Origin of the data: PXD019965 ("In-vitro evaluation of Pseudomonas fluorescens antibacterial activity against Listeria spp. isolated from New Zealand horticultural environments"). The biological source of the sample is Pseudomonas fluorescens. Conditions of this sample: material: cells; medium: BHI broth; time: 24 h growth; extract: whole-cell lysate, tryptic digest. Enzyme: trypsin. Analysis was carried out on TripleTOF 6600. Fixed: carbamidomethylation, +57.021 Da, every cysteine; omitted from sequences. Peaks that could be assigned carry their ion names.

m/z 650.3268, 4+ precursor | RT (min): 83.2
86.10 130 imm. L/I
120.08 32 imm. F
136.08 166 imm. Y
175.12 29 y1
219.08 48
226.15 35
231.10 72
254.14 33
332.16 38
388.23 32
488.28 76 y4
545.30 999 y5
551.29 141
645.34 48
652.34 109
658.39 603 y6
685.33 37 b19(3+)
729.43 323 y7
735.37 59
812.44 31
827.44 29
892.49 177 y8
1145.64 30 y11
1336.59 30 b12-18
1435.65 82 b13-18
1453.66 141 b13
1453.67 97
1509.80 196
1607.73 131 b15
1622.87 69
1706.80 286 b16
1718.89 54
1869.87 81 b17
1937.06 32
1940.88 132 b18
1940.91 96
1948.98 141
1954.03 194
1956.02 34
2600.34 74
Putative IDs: {"GFIHVDDHCATTVPGVYAIGDVVR": "90%"}
PTMs: only the fixed ones
Mass error: +3.2 ppm
Share of listed intensity explained: 68%
Measured neutral mass: 2597.278 Da
Order not shown by the fragments: G1-V13, P14-G15, D21-V23